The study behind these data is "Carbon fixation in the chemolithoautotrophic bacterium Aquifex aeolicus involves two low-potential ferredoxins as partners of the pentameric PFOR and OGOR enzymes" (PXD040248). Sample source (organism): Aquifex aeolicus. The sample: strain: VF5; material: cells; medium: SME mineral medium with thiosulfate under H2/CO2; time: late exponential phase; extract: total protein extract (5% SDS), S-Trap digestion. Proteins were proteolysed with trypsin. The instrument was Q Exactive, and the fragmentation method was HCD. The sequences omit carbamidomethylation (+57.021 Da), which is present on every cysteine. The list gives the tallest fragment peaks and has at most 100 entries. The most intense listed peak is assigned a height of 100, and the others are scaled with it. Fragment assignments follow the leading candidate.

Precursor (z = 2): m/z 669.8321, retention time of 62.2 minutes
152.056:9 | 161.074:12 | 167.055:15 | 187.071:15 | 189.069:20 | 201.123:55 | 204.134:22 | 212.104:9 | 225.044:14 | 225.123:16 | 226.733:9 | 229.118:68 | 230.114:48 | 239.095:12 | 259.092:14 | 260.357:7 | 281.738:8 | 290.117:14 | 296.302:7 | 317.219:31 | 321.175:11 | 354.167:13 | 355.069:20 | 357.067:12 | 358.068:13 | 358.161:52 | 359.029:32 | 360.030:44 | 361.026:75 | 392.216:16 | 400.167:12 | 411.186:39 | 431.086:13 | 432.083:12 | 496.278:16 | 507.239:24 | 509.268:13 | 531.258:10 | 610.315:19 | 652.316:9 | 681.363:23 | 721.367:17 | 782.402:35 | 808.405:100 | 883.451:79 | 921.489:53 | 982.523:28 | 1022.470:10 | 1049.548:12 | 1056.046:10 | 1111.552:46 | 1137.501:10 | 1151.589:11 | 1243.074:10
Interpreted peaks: a2 at 161.074 | b2 at 189.069 | b3 at 290.117 | y3 at 321.175 | y4 at 392.216 | b4-18 at 400.167 | y5 at 507.239 | b5 at 531.258 | y7 at 721.367 | y8 at 808.405 | y9 at 921.489 | y10 at 1049.548
Peptide matches:
#1 GMTQISTIDASSK	99%
Elemental formula: C54H95N15O22S
Precursor mass error: -0.0 ppm
From protein: Penicillin-binding protein 1A (mrcA, O66874)
Location: 446-458
Taxon: Aquifex aeolicus
Residues whose order the peaks leave open: G1-M2, T7-I8, S11-K13